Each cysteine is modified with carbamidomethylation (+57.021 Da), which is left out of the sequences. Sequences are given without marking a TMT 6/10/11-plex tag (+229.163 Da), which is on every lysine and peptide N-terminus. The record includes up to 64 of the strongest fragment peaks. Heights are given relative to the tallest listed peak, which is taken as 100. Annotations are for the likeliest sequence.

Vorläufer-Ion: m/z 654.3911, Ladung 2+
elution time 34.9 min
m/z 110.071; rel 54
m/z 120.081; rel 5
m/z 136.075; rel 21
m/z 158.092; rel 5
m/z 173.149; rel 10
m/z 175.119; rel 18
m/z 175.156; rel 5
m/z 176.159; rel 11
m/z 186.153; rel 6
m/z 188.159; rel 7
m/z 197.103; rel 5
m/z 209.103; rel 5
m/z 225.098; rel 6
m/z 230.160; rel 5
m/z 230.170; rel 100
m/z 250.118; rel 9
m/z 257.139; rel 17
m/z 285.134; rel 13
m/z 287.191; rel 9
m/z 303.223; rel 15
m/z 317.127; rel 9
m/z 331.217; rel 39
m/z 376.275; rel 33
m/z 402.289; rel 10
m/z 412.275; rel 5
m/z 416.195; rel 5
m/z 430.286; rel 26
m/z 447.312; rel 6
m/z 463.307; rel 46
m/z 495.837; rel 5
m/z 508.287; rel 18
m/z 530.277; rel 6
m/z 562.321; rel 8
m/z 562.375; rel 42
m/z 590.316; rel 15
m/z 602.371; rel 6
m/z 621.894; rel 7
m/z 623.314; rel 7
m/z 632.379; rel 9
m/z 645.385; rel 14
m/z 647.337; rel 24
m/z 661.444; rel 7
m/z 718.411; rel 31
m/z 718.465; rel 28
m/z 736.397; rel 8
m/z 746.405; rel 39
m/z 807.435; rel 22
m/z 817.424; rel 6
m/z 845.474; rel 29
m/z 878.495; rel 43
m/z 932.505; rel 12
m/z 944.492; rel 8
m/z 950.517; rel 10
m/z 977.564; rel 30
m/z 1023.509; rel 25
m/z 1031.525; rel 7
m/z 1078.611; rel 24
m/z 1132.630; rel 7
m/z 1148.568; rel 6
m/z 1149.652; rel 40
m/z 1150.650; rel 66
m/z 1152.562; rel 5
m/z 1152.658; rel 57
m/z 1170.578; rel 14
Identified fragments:
y1: 376.275
y2: 463.307
y3: 562.375
y4: 661.444
y5: 718.465
y6: 878.495
y7: 977.564
b1: 331.217
b2: 430.286
b3: 590.316
b4: 647.337
b5: 746.405
b6: 845.474
b7: 932.505
b2-18: 412.275
a1: 303.223
a2: 402.289
a3: 562.321
a5: 718.411
precursor-18^2: 645.385
int. VCG: 317.127
int. VCGV: 416.195
whole tag: 230.170
Proposed sequence: TVCGVVSK
Reliability: 99%
Calculated mass: 1306.7685 Da; Mass error: -0.6 ppm; Cleavages seen: 7 of 7; Precursor neutral mass: 1306.768 Da; Residues whose order the peaks leave open: none

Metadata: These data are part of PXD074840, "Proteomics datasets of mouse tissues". Taxon: Mus musculus. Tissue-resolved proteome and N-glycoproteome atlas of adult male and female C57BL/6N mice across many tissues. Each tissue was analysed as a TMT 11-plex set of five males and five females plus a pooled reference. The digesting enzyme was trypsin. Acquired on Orbitrap Exploris 240 with HCD.